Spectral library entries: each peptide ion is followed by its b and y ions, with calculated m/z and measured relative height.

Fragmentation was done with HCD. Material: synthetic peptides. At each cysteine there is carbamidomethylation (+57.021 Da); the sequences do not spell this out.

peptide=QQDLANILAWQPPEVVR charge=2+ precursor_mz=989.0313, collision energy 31
175.119	5	y1
257.124	6	b2
274.187	3	y2
372.151	7	b3
373.256	4	y3
485.235	3	b4
556.273	4	b5
599.351	7	y5
670.315	4	b6
696.404	100	y6
783.400	2	b7
824.462	24	y7
896.484	3	b8
967.521	1	b9
1010.542	29	y8
1081.579	37	y9
1194.663	39	y10
1307.747	8	y11
1421.790	13	y12
1492.827	8	y13
1605.911	1	y14
1720.938	1	y15

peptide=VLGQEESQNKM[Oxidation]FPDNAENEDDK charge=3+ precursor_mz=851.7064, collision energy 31
147.113	7	y1
213.160	51	b2
262.140	31	y2
270.181	10	b3
377.167	20	y3
506.209	13	y4
573.731	34	y10 2+
620.252	24	y5
749.295	18	y6
934.375	31	y8
949.397	14	y16 2+
1049.402	14	y9
1146.455	100	y10
1170.980	63	y20 2+
1293.523	16	y11
1407.657	12	b12

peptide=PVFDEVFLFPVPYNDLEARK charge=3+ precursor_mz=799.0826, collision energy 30
147.113	3	y1
197.128	25	b2
344.197	9	b3
374.251	5	y3
459.224	14	b4
503.294	4	y4
553.285	87	y9 2+
588.266	14	b5
616.378	7	y5
651.346	15	y11 2+
687.335	22	b6
724.880	12	y12 2+
731.405	4	y6
781.422	2	y13 2+
834.403	35	b7
845.448	15	y7
854.956	4	y14 2+
947.487	35	b8
1008.511	10	y8
1094.556	21	b9
1100.060	4	y18 2+
1105.564	100	y9
1204.632	8	y10
1301.685	39	y11
1448.753	7	y12

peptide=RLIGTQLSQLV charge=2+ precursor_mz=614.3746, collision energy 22
118.086	3	y1
231.170	33	y2
270.192	3	b2
335.206	1	b6 2+
359.229	7	y3
383.277	7	b3
391.748	13	b7 2+
435.264	9	b8 2+
440.298	1	b4
446.261	7	y4
499.293	48	b9 2+
541.346	5	b5
555.835	100	b10 2+
559.345	3	y5
669.404	10	b6
687.404	2	y6
782.488	21	b7
845.473	2	y8
869.520	12	b8
958.557	2	y9
997.579	56	b9
1110.663	4	b10

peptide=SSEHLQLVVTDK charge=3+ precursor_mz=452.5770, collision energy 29
147.113	46	y1
175.071	6	b2
231.632	6	y4 2+
262.140	22	y2
341.661	18	b6 2+
363.187	45	y3
398.203	6	b7 2+
441.173	7	b4
447.738	9	b8 2+
462.256	100	y4
526.809	11	y9 2+
547.796	11	b10 2+
554.257	13	b5
561.324	44	y5
591.330	21	y10 2+
634.846	37	y11 2+
674.408	19	y6
682.315	43	b6
795.400	42	b7
915.551	8	y8

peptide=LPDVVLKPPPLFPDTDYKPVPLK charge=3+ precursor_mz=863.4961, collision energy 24
147.113	6	y1
211.144	9	b2
260.197	2	y2
326.171	11	b3
357.250	23	y3
422.768	3	y7 2+
425.239	17	b4
431.773	1	b8 2+
456.318	1	y4
480.300	2	b9 2+
524.308	32	b5
528.826	4	b10 2+
530.805	7	y9 2+
553.371	9	y5
585.368	10	b11 2+
588.319	1	y10 2+
636.845	100	y11 2+
637.392	21	b6
658.902	47	b12 2+
681.466	3	y6
707.429	2	b13 2+
710.380	29	y12 2+
764.942	2	b14 2+
765.487	34	b7
815.448	5	y14 2+
815.466	5	b15 2+
844.529	9	y7
862.540	2	b8
863.974	22	y15 2+
872.980	5	b16 2+
912.501	99	y16 2+
954.511	1	b17 2+
959.556	3	y8
976.548	17	y17 2+
1018.559	2	b18 2+
1033.090	16	y18 2+
1056.645	1	b10
1060.604	6	y9
1082.625	16	y19 2+
1116.619	8	b20 2+
1132.159	4	y20 2+
1169.729	9	b11
1175.631	5	y10
1189.672	9	y21 2+
1221.688	5	b22 2+
1238.198	1	y22 2+
1272.683	41	y11
1316.798	22	b12
1419.752	4	y12
1528.877	1	b14
1532.836	1	y13
1629.889	2	y14
1726.941	1	y15
1744.952	1	b16
1823.994	3	y16

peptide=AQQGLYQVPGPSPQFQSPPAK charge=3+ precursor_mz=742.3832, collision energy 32
147.113	53	y1
200.103	24	b2
218.150	8	y2
315.203	9	y3
328.162	11	b3
412.255	40	y4
498.267	20	b5
499.287	22	y5
500.267	39	y9 2+
592.309	20	y11 2+
661.330	20	b6
669.346	100	y13 2+
718.880	9	y14 2+
774.414	19	y7
789.389	21	b7
864.441	12	y16 2+
888.457	19	b8
999.526	44	y9
1240.632	13	y12
1337.685	36	y13

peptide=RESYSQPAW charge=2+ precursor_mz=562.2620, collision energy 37
205.097	59	y1
276.134	16	y2
286.151	2	b2
312.143	3	b5 2+
373.183	22	b3
373.187	22	y3
536.246	20	b4
623.278	27	b5
751.337	100	b6
751.341	100	y6
848.390	6	b7
919.427	17	b8

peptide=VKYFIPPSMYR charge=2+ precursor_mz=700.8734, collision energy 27
175.119	1	y1
228.171	16	b2
375.684	3	y6 2+
391.234	7	b3
469.223	1	y3
538.302	5	b4
651.386	18	b5
653.308	3	y5
748.439	1	b6
750.360	100	y6
863.444	13	y7
1010.513	18	y8
1173.576	35	y9

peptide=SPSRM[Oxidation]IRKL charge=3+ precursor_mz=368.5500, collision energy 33
132.102	9	y1
185.092	11	b2
260.197	10	y2
416.298	8	y3
460.279	100	y7 2+
508.805	68	y8 2+
529.382	11	y4
676.417	7	y5

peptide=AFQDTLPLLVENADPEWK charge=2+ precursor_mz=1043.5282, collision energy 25
147.113	2	y1
219.113	3	b2
333.192	4	y2
347.171	5	b3
462.198	8	b4
462.235	1	y3
559.287	27	y4
563.246	17	b5
674.314	5	y5
676.330	29	b6
705.867	4	y12 2+
745.352	3	y6
762.409	2	y13 2+
773.383	1	b7
859.394	7	y7
870.446	1	y15 2+
886.467	3	b8
934.475	2	y16 2+
988.437	14	y8
999.551	5	b9
1087.505	17	y9
1098.619	3	b10
1200.589	8	y10
1227.662	1	b11
1313.674	3	y11
1341.705	1	b12
1410.726	100	y12
1412.742	22	b13
1523.810	7	y13
1527.769	2	b14
1624.858	3	y14
1739.885	3	y15
1753.864	1	b16

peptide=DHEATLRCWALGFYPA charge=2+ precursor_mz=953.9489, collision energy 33
187.108	100	y2
253.093	32	b2
350.171	17	y3
382.136	12	b3
453.173	7	b4
492.222	4	b8 2+
554.221	3	b5
585.261	18	b9 2+
620.780	45	b10 2+
677.322	22	b11 2+
705.833	75	b12 2+
779.367	13	b13 2+
823.406	4	b7
983.436	4	b8
1169.516	5	b9
1240.553	15	b10
1353.637	11	b11
1410.658	14	b12
1557.727	14	b13
1720.790	8	b14